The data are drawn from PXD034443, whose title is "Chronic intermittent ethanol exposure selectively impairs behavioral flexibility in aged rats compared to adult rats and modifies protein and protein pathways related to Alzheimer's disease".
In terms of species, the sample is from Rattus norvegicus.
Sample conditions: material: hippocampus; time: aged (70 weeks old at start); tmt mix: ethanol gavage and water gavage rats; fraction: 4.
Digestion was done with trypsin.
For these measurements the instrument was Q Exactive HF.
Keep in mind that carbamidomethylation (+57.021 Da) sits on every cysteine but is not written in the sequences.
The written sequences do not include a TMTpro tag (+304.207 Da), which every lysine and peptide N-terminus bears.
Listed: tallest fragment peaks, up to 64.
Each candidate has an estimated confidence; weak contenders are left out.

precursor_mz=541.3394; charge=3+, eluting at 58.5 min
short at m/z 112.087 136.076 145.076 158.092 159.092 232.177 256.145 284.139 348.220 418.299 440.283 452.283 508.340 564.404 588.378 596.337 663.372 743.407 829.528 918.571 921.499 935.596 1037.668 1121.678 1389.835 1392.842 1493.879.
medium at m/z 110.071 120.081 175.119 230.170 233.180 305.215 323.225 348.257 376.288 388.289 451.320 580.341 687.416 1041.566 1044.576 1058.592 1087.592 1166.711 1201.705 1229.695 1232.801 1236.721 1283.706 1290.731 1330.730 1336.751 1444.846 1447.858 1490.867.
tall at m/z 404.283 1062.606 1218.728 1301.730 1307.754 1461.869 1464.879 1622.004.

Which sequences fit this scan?
VPWLKQSR
Estimated probability: 99%

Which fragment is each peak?
175.119 y1 | 935.596 y5 | 1121.678 y6 | 1218.728 y7 | 404.283 b1 | 687.416 b3 | 1232.801 b5 | 158.092 y1-17 | 918.571 y5-17 | 1201.705 y7-17 | 376.288 a1 | 1622.004 precursor | 829.528 internal PWLK | 112.087 immonium R-17 | 159.092 immonium W | 305.215 whole tag

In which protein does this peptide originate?
Myelin basic protein (Mbp, P02688), residues 60 to 67.

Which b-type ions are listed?
b1, b3 and b5.